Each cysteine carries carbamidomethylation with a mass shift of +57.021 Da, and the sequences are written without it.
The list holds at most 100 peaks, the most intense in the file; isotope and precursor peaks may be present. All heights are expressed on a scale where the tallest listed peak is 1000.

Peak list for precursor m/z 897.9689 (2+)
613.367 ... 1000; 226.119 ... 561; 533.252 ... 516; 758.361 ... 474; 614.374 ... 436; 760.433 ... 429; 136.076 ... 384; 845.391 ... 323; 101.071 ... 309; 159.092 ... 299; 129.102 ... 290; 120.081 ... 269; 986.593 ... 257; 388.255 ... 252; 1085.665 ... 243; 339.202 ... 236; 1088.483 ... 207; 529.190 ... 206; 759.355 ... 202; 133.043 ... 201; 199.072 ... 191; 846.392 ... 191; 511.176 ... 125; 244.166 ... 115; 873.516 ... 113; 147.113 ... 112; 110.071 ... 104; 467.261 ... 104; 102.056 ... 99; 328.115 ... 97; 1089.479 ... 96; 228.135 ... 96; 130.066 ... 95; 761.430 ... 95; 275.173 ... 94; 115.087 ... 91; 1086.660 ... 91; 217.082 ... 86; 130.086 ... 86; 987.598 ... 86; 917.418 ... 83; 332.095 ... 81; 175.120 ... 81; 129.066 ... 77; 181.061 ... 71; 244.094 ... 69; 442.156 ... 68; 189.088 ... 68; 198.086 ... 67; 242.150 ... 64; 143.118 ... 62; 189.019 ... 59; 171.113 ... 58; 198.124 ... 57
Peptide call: ESENSYVILFPQLQK
P(correct): 0.99
Mods: none
Matched intensity: 63%
Cleavages seen: 9 of 14
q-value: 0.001
Neutral mass: 1793.923 Da
Order taken from the database: E1-S2, E3-Y6, P11-Q12
Peak identities:
101.071,Q immonium
102.056,a1
120.081,F immonium
129.102,y1-H2O
130.086,y1-NH3
136.076,Y immonium
147.113,y1
189.088,a2
198.124,int PQ-CO
199.072,b2-H2O
217.082,b2
226.119,int PQ
242.150,int QL
244.094,int EN
275.173,y2
328.115,b3-H2O
339.202,int PQL
388.255,y3
442.156,b4-H2O
467.261,int PQLQ
529.190,b5-H2O
613.367,y5
614.374,y5 13C
760.433,y6
761.430,y6 13C
873.516,y7
986.593,y8
987.598,y8 13C
1085.665,y9
1086.660,y9 13C

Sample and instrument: The sample was prepared from Canis lupus familiaris. The sample: material: serum; extract: SCX elution 100 mM NH4HCO3. Proteolysis was carried out with trypsin. Source instrument: Q Exactive.